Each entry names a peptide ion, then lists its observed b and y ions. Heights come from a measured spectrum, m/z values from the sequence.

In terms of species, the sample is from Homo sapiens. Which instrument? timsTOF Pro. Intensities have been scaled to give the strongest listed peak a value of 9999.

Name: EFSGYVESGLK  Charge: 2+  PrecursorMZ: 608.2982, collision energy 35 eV
-----
260.197 9999 <y2>
939.478 8725 <y9>
632.361 8451 <y6>
795.425 7909 <y7>
317.218 5727 <y3>
533.293 5634 <y5>
852.446 5000 <y8>
404.250 3091 <y4>
-----

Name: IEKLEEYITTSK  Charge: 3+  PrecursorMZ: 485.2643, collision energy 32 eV
-----
243.134 9999 <b2>
371.229 9154 <b3>
436.240 5703 <y4>
905.461 5351 <b7>
712.388 4858 <y6>
549.324 4648 <y5>
742.398 3803 <b6>
970.473 3733 <y8>
484.313 3449 <b4>
-----

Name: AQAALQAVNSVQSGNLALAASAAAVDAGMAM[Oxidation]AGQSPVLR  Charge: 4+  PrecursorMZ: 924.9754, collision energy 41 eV
-----
654.357 9999 <b7>
795.392 9894 <y16 2+>
710.340 7917 <y14 2+>
699.415 7621 <y6>
484.324 7422 <y4>
1176.586 7127 <y11>
1439.724 7026 <b15>
756.436 5939 <y7>
867.468 5838 <b9>
974.509 5640 <y9>
1552.808 5543 <b16>
827.473 5247 <y8>
1053.569 5048 <b11>
1045.546 4947 <y10>
1419.672 2970 <y14>
753.425 2178 <b8>
-----